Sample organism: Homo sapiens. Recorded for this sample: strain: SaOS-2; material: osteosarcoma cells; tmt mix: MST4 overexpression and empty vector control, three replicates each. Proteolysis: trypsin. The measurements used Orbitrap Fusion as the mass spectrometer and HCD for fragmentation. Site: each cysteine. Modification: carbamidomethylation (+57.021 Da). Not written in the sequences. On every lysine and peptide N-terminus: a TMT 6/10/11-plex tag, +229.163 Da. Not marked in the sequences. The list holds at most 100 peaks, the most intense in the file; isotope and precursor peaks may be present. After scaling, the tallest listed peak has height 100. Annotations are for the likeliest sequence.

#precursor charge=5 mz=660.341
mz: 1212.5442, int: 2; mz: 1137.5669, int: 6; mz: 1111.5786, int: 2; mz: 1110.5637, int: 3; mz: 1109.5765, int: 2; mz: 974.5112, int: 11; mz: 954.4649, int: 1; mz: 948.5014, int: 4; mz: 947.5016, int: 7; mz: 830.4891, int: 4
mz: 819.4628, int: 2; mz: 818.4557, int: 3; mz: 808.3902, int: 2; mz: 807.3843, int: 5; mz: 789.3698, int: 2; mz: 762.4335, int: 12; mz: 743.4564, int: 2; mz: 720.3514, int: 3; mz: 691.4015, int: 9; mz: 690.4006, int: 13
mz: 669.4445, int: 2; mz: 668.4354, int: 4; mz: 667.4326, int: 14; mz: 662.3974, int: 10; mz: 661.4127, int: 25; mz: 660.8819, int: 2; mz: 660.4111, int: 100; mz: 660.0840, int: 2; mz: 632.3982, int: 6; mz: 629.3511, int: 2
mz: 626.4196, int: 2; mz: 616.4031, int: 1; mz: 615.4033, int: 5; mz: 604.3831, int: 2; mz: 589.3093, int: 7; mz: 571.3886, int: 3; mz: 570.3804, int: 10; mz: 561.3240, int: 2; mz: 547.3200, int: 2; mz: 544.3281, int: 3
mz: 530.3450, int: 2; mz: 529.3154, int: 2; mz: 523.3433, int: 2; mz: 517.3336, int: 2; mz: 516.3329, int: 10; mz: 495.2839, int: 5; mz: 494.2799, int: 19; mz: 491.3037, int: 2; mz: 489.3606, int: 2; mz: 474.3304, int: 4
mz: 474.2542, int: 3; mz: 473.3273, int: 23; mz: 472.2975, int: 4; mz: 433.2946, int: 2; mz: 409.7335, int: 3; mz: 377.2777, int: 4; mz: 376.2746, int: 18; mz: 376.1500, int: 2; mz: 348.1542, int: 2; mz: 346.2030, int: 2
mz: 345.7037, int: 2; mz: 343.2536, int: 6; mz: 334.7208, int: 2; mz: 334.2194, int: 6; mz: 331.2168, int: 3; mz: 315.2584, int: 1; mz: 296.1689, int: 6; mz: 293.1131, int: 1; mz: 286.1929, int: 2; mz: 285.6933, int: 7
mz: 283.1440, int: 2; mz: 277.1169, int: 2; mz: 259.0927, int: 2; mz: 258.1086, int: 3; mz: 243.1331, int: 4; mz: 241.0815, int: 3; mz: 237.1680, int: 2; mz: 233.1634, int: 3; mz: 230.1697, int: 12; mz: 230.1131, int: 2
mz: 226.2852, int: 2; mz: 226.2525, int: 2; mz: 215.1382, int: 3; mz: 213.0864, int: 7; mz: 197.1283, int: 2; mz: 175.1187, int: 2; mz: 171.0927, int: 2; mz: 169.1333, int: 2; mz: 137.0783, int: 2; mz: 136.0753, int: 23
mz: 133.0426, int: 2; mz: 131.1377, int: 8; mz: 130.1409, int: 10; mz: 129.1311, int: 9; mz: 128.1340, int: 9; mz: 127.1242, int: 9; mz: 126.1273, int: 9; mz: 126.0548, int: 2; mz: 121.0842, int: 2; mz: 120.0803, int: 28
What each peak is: y1 +K = 376.2746, y2 +P = 473.3273, y2²⁺ = 237.1680, y3 +P = 570.3804, y3²⁺ = 285.6933, y4 +P = 667.4326, y4²⁺ = 334.2194, y11²⁺ = 762.4335, b1 +T = 331.2168, b2 +Y = 494.2799, b4 +PV = 690.4006, b5 +Q = 818.4557, b6 +E = 947.5016, b7 +Y = 1110.5637, int. PV-CO = 169.1333, int. PV = 197.1283, int. LE-CO = 215.1382, int. QE-CO = 230.1131, int. LE = 243.1331, int. QE = 258.1086, int. EY = 293.1131, F immonium = 120.0803, C(cam) immonium = 133.0426, Y immonium = 136.0753, tag ion = 230.1697, tag reporter = 126.1273, tag reporter = 127.1242, tag reporter = 128.1340, tag reporter = 129.1311, tag reporter = 130.1409, tag reporter = 131.1377, F immonium isotope = 121.0842, Y immonium isotope = 137.0783, y3²⁺ isotope = 286.1929, y4²⁺ isotope = 334.7208, y1 isotope = 377.2777, y2 isotope = 474.3304, b2 isotope = 495.2839, y3 isotope = 571.3886, y4 isotope = 668.4354, y4 2nd isotope = 669.4445, b4 isotope = 691.4015, b5 isotope = 819.4628, b6 isotope = 948.5014
Rank 1: TYPVQEYFLEDCIQMTHFVPPPK (confidence 99%)
Bond coverage: 11 of 22 | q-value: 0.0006 | Source protein: ATP-dependent RNA helicase A (DHX9, Q08211) | Protein positions: 567-589 | Organism: Homo sapiens | Precursor neutral mass: 3296.669 Da | Order not shown by the fragments: P3-V4, F8-C12, I13-V19